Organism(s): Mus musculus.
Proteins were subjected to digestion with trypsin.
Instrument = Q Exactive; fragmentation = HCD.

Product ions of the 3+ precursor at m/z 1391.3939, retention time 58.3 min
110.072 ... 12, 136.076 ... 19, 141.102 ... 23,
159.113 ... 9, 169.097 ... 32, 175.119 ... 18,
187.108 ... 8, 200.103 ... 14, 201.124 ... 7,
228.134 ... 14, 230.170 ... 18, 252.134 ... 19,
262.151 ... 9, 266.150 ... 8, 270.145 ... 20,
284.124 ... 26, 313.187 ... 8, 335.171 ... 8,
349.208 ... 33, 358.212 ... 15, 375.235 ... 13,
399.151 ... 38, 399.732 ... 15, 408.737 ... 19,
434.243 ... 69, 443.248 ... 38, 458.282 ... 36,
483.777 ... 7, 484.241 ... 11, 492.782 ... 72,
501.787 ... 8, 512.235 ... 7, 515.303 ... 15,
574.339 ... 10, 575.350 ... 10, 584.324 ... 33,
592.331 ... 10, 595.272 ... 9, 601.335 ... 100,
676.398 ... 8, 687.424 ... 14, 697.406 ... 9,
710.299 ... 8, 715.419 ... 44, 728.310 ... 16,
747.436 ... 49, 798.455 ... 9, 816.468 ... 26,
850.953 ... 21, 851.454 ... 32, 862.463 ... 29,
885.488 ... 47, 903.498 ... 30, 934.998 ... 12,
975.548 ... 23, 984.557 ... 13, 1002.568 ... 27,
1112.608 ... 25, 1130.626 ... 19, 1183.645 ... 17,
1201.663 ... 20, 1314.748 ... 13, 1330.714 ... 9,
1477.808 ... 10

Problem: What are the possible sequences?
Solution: [+229.1629]-K[+100.0160]GSITSVQAIYVPADDLTDPAPATTFAHLDATTVLSR
Estimated probability: 0.90
Not ruled out: none in contention

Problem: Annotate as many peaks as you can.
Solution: 175.119 is y1 | 262.151 is y2 | 375.235 is y3 | 575.350 is y5 | 676.398 is y6 | 747.436 is y7 | 862.463 is y8 | 975.548 is y9 | 1112.608 is y10 | 1183.645 is y11 | 592.331 is y11++ | 1330.714 is y12 | 850.953 is y16++ | 934.998 is y18++ | 458.282 is b1 | 515.303 is b2 | 715.419 is b4 | 358.212 is b4++ | 816.468 is b5 | 408.737 is b5++ | 903.498 is b6 | 1002.568 is b7 | 501.787 is b7++ | 1130.626 is b8 | 1201.663 is b9 | 601.335 is b9++ | 1314.748 is b10 | 1477.808 is b11 | 584.324 is b3-H2O | 697.406 is b4-H2O | 349.208 is b4-H2O++ | 798.455 is b5-H2O | 399.732 is b5-H2O++ | 885.488 is b6-H2O | 443.248 is b6-H2O++ | 984.557 is b7-H2O | 492.782 is b7-H2O++ | 574.339 is a3 | 687.424 is a4 | 141.102 is int. PA-CO | 159.113 is int. SV-CO | 169.097 is int. PA | 187.108 is int. SV | 200.103 is int. QA | 201.124 is int. SI | 228.134 is int. VQ | 252.134 is int. PAT-H2O | 266.150 is int. PAP | 270.145 is int. PAT | 284.124 is int. PAD | 313.187 is int. QAI | 399.151 is int. PADD | 512.235 is int. PADDL | 110.072 is immonium H | 136.076 is immonium Y | 230.170 is tag ion | 851.454 is y16++ 13C

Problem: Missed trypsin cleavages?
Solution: Zero.

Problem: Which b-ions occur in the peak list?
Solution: b1, b2, b4, b5, b6, b7, b8, b9, b10 and b11.

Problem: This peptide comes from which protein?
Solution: ATP synthase F(1) complex catalytic subunit beta, mitochondrial (Atp5f1b, P56480), residues 351 to 387.

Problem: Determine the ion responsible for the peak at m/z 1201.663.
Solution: Peak m/z 1201.663 -> b9: the first 9 residues (KGSITSVQA), charge 1+.